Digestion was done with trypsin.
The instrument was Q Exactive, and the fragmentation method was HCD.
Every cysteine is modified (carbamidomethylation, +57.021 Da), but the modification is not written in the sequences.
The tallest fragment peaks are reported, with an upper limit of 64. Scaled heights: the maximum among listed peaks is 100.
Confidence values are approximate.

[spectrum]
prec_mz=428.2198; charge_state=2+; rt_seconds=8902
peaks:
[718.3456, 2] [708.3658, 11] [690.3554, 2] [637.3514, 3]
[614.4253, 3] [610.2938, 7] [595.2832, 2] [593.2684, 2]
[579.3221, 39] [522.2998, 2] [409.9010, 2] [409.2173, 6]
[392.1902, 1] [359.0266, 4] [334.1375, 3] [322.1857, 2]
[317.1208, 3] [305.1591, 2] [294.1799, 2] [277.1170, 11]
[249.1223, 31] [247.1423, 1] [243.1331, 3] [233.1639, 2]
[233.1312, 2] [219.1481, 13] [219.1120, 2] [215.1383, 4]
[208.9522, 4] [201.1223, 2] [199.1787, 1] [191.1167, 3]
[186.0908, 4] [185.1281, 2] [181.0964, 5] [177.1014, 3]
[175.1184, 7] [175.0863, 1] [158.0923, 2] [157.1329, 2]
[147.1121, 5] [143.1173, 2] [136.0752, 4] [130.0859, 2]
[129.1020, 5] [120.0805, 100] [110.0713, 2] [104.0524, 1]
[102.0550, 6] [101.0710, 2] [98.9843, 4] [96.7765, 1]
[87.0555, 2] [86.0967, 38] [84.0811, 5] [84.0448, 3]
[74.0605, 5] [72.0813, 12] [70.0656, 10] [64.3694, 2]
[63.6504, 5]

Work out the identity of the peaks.
ion	m/z
y1	175.1184
y2	322.1857
y3	409.2173
y4	522.2998
y5	579.3221
y6	708.3658
b2	277.1170
b3	334.1375
y1-NH3	158.0923
y2-NH3	305.1591
y3-NH3	392.1902
y6-H2O	690.3554
a2	249.1223
int. LS	201.1223
E-H2O immonium	84.0448
L/I immonium	86.0967
E immonium	102.0550
F immonium	120.0805

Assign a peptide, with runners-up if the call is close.
FEGLSFR (0.99)

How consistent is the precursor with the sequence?
The error is -4.2 ppm relative to the theoretical m/z of 428.2216.

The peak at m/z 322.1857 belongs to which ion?
m/z 322.1857 corresponds to y2, i.e. the last 2 residues (FR), charge 1+.